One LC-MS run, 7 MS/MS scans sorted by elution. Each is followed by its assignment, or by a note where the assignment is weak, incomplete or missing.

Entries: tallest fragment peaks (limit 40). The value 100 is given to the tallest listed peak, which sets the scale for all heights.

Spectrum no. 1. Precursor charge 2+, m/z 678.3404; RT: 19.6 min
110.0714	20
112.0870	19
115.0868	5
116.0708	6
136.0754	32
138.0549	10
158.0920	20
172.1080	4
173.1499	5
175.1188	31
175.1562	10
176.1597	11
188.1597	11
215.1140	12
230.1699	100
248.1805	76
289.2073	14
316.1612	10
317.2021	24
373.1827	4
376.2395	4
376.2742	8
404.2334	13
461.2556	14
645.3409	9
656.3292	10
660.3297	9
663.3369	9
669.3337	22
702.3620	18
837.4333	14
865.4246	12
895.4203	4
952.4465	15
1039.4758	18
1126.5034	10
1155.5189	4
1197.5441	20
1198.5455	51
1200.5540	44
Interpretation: (+229.16)-SSGPSGYTGTGR
Confidence: 0.98
Mods: a TMT 6/10/11-plex tag on the N-terminus
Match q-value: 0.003
Protein's organism: Oreochromis niloticus
Ions assigned: immonium R-NH3 at 112.09, immonium Y at 136.08, y1-NH3 at 158.09, y1 at 175.12, y2-NH3 at 215.11, intact tag at 230.17, a1 at 289.21, y3-NH3 at 316.16, b1 at 317.20, y4-NH3 at 373.18, a2 at 376.24, b2 at 404.23, b3 at 461.26, b5 at 645.34, p-H2O^2+ at 669.33, b6 at 702.36, a7 at 837.43, b7 at 865.42, y9 at 895.42, y10 at 952.45, y11 at 1039.48

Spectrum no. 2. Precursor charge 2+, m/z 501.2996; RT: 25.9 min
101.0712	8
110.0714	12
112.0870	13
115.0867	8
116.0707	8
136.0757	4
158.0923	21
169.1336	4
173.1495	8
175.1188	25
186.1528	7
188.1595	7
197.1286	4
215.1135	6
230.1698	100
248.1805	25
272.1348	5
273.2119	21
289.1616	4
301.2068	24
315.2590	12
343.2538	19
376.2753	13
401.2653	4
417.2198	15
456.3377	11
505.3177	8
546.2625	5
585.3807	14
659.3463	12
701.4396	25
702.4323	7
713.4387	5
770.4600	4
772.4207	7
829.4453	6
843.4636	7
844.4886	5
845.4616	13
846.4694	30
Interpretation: (+229.16)-ILQEGGR
Confidence: 0.75
Ions assigned: immonium Q at 101.07, immonium R-NH3 at 112.09, y1-NH3 at 158.09, y1 at 175.12, y2-NH3 at 215.11, intact tag at 230.17, y3-NH3 at 272.13, y3 at 289.16, a1 at 315.26, b1 at 343.25, b2 at 456.34, y5 at 546.26, y6 at 659.35, b4 at 713.44, b5 at 770.46

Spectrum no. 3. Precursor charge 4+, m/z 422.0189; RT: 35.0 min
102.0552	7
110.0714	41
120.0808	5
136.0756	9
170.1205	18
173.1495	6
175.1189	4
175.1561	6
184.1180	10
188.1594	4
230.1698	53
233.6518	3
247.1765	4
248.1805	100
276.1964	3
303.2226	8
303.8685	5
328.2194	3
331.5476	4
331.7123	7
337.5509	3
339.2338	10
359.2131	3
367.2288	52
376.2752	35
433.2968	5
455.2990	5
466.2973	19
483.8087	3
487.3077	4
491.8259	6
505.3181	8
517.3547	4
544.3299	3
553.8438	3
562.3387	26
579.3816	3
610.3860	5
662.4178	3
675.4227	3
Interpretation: no confident match

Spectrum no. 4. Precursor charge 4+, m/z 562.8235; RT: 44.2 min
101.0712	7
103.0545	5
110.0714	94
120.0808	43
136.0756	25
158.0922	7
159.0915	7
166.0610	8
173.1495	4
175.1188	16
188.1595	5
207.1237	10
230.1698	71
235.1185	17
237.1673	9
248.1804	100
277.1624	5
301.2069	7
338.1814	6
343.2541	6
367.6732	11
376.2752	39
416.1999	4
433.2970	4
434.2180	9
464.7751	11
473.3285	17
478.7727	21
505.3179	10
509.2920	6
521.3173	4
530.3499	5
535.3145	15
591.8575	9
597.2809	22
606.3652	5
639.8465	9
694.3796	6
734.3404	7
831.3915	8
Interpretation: unidentified

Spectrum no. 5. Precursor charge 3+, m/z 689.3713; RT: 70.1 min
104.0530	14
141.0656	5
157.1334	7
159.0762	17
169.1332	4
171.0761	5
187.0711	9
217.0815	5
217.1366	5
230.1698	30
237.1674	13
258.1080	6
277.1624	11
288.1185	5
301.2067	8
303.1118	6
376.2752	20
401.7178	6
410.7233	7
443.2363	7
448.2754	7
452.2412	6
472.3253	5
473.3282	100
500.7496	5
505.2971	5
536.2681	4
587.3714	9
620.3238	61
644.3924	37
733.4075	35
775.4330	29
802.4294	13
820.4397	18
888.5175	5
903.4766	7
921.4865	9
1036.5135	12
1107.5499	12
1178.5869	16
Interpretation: none found

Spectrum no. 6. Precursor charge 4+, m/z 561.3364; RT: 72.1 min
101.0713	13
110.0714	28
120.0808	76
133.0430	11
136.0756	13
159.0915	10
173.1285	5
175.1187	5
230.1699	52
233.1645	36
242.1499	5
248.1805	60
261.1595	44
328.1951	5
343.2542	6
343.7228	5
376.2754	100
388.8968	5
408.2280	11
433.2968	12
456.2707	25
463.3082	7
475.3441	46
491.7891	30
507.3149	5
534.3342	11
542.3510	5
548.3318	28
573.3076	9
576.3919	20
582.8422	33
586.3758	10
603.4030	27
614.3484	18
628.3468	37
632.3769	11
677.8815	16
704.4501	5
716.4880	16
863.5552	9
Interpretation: no confident match

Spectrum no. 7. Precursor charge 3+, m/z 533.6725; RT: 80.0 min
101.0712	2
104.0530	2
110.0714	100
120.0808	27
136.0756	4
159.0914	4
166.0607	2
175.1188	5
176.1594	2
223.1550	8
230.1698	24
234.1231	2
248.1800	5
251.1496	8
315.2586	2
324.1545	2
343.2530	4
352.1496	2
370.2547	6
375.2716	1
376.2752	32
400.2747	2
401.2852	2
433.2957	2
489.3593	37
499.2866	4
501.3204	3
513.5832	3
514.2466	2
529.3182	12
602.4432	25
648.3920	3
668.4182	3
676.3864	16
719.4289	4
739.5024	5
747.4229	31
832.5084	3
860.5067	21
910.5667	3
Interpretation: (+229.16)-LGEFALHLLK(+229.16)
Confidence: 0.99
Mods: a TMT 6/10/11-plex tag on the N-terminus and a TMT 6/10/11-plex tag on K10
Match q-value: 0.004
Protein's organism: Oreochromis niloticus
Ions assigned: immonium H at 110.07, immonium F at 120.08, int(LH-CO) at 223.16, intact tag at 230.17, int(LH) at 251.15, a1 at 315.26, b1 at 343.25, y4^2+ at 370.25, y1 at 376.28, b2 at 400.27, y2 at 489.36, b7^2+ at 499.29, a3 at 501.32, b3 at 529.32, y3 at 602.44, a4 at 648.39, b4 at 676.39, a5 at 719.43, y4 at 739.50, b5 at 747.42, a6 at 832.51, b6 at 860.51

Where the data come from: Species of origin: Oreochromis niloticus niloticus. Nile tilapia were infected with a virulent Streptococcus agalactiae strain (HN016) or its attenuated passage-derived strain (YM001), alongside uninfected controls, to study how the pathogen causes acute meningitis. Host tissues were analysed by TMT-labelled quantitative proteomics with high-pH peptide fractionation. Recorded for this sample: fraction: 10. Digestion enzyme: trypsin. Recorded with HCD fragmentation (instrument: Q Exactive).